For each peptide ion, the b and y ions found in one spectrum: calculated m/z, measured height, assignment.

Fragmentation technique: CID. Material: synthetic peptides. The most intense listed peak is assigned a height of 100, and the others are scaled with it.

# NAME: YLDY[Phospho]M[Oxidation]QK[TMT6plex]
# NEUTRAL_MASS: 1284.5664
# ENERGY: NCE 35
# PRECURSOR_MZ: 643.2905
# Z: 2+
|Mass|INTENSITY|ion|
|---|---|---|
|277.155|13|b2|
|376.276|58|y1|
|392.182|13|b3|
|447.703|3|y4^2|
|504.334|66|y2|
|505.217|100|y5^2|
|561.759|28|y6^2|
|635.211|95|b4|
|651.370|23|y3|
|782.247|13|b5|
|894.399|28|y4|
|910.305|27|b6|
|1009.426|60|y5|

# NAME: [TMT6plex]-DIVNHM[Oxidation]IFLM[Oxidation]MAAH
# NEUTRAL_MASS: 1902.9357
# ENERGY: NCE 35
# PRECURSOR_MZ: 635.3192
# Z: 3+
|Mass|INTENSITY|ion|
|---|---|---|
|227.114|5|y2|
|345.197|3|b1|
|404.729|23|b5^2|
|429.191|3|y4|
|458.281|5|b2|
|478.247|62|b6^2|
|534.789|35|b7^2|
|548.753|3|y9^2|
|557.350|13|b3|
|576.227|12|y5|
|608.323|100|b8^2|
|617.282|30|y10^2|
|664.865|15|b9^2|
|671.393|22|b4|
|674.304|5|y11^2|
|689.311|17|y6|
|723.838|3|y12^2|
|738.383|18|b10^2|
|780.380|3|y13^2|
|803.903|15|b11^2|
|808.451|20|b5|
|836.379|18|y7|
|839.422|25|b12^2|
|874.940|68|b13^2|
|949.463|23|y8|
|1068.571|3|b7|
|1096.499|5|y9|

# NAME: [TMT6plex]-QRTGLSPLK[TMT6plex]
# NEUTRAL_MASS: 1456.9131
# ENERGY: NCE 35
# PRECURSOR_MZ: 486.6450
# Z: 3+
|Mass|INTENSITY|ion|
|---|---|---|
|188.642|2|y1^2|
|245.184|2|y2^2|
|257.669|8|b2^2|
|293.710|44|y3^2|
|308.192|4|b3^2|
|336.703|12|b4^2|
|337.226|13|y4^2|
|358.229|13|b1|
|376.276|100|y1|
|393.245|17|b5^2|
|393.768|11|y5^2|
|422.279|9|y6^2|
|436.761|70|b6^2|
|472.803|85|y7^2|
|489.360|14|y2|
|514.330|7|b2|
|541.830|23|b8^2|
|550.853|46|y8^2|
|586.413|98|y3|
|615.378|40|b3|
|672.399|6|b4|
|673.445|27|y4|
|785.483|7|b5|
|786.529|5|y5|
|843.550|10|y6|
|872.515|6|b6|
|944.598|6|y7|
|1082.652|2|b8|

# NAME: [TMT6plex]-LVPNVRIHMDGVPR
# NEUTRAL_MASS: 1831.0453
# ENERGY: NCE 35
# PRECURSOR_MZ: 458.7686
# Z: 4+
|Mass|INTENSITY|ion|
|---|---|---|
|175.119|3|y1|
|272.172|16|y2|
|337.668|9|y6^2|
|343.254|7|b1|
|371.240|2|y3|
|386.915|16|b8^3|
|393.885|1|y10^3|
|406.198|2|y7^2|
|428.262|42|y4|
|430.595|7|b9^3|
|442.323|19|b2|
|462.740|2|y8^2|
|464.251|7|y12^3|
|468.938|56|b10^3|
|487.945|18|b11^3|
|497.273|6|y13^3|
|511.340|16|b7^2|
|520.968|2|b12^3|
|540.790|4|y9^2|
|543.289|43|y5|
|553.318|2|b13^3|
|579.869|100|b8^2|
|590.324|4|y10^2|
|645.389|3|b9^2|
|647.346|5|y11^2|
|653.418|5|b4|
|674.329|7|y6|
|695.872|7|y12^2|
|702.903|1|b10^2|
|731.414|6|b11^2|
|752.487|2|b5|
|780.948|1|b12^2|

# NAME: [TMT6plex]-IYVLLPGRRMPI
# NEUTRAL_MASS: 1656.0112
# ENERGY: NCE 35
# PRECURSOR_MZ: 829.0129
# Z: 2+
|Mass|INTENSITY|ion|
|---|---|---|
|343.254|24|b1|
|360.195|1|y3|
|470.281|2|y8^2|
|506.318|21|b2|
|516.296|10|y4|
|526.823|1|y9^2|
|571.368|7|b8^2|
|576.358|2|y10^2|
|605.386|32|b3|
|649.419|37|b9^2|
|657.889|11|y11^2|
|672.397|8|y5|
|714.939|48|b10^2|
|718.470|55|b4|
|729.419|13|y6|
|763.466|100|b11^2|
|831.554|16|b5|
|928.607|5|b6|
|939.556|7|y8|
|985.628|5|b7|
|1052.640|8|y9|
|1141.729|8|b8|
|1151.708|4|y10|
|1297.831|13|b9|
|1314.771|12|y11|
|1428.871|7|b10|

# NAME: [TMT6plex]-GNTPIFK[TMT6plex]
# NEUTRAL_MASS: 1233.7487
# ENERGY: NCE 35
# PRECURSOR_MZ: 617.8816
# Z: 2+
|Mass|INTENSITY|ion|
|---|---|---|
|287.192|9|b1|
|376.276|28|y1|
|401.235|26|b2|
|474.789|34|y6^2|
|502.282|52|b3|
|523.344|37|y2|
|599.335|1|b4|
|636.428|6|y3|
|712.419|20|b5|
|733.481|100|y4|
|834.529|15|y5|
|859.488|15|b6|
|948.572|6|y6|

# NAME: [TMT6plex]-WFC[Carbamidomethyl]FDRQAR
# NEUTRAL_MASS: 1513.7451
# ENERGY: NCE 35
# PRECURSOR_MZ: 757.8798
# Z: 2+
|Mass|INTENSITY|ion|
|---|---|---|
|374.215|26|y3|
|416.250|11|b1|
|530.316|46|y4|
|550.259|3|y8^2|
|563.318|9|b2|
|571.276|5|b6^2|
|635.305|4|b7^2|
|645.343|1|y5|
|670.824|23|b8^2|
|723.349|7|b3|
|870.417|4|b4|
|952.442|2|y7|
|985.444|100|b5|
|1099.510|4|y8|
|1141.545|3|b6|
|1269.604|2|b7|
|1340.641|13|b8|

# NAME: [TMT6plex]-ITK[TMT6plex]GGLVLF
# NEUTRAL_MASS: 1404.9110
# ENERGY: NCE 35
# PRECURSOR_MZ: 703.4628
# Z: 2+
|Mass|INTENSITY|ion|
|---|---|---|
|343.254|3|b1|
|429.794|2|b4^2|
|444.302|2|b2|
|458.305|7|b5^2|
|514.847|45|b6^2|
|564.381|100|b7^2|
|620.923|60|b8^2|
|801.560|1|b3|
|962.624|2|y7|
|1028.687|2|b6|
|1063.671|7|y8|
|1127.755|2|b7|

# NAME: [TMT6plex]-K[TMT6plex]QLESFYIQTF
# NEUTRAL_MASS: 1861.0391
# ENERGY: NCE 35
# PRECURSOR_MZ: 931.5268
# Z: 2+
|Mass|INTENSITY|ion|
|---|---|---|
|395.193|2|y3|
|508.277|1|y4|
|522.826|6|b5^2|
|587.428|5|b1|
|596.361|22|b6^2|
|671.340|1|y5|
|677.892|67|b7^2|
|715.487|2|b2|
|734.434|66|b8^2|
|798.464|100|b9^2|
|818.408|3|y6|
|828.571|4|b3|
|848.987|44|b10^2|
|905.440|2|y7|
|957.613|10|b4|
|1044.645|4|b5|
|1191.714|10|b6|
|1354.777|15|b7|
|1467.861|23|b8|
|1595.920|2|b9|

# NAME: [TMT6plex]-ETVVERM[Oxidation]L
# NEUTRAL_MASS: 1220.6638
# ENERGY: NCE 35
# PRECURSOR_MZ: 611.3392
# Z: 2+
|Mass|INTENSITY|ion|
|---|---|---|
|359.213|40|b1|
|435.238|40|y3|
|472.274|100|b6^2|
|545.792|40|b7^2|
|559.329|40|b3|
|658.397|40|b4|
|787.440|60|b5|
|863.466|20|y7|

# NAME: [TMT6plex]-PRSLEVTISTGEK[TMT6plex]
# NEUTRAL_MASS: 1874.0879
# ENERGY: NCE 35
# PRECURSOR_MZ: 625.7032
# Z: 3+
|Mass|INTENSITY|ion|
|---|---|---|
|332.197|2|y4^2|
|375.713|5|y5^2|
|376.276|32|y1|
|406.745|15|b5^2|
|456.279|9|b6^2|
|505.318|18|y2|
|506.803|40|b7^2|
|532.313|2|y8^2|
|562.340|69|y3|
|563.345|80|b8^2|
|596.835|5|y9^2|
|606.861|74|b9^2|
|657.385|15|b10^2|
|663.387|38|y4|
|685.896|20|b11^2|
|696.893|2|y11^2|
|750.419|100|y5|
|774.943|3|y12^2|
|812.483|5|b5|
|863.504|6|y6|
|911.551|8|b6|
|964.551|5|y7|
|1012.599|14|b7|
|1063.620|2|y8|
|1125.683|6|b8|
|1212.715|2|b9|

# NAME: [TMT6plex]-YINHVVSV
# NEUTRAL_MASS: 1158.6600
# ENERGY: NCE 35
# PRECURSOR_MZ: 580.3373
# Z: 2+
|Mass|INTENSITY|ion|
|---|---|---|
|205.118|1|y2|
|304.187|2|y3|
|379.213|58|b4^2|
|428.748|90|b5^2|
|478.282|100|b6^2|
|506.318|2|b2|
|521.798|23|b7^2|
|540.314|2|y5|
|620.361|8|b3|
|757.419|12|b4|
|856.488|9|b5|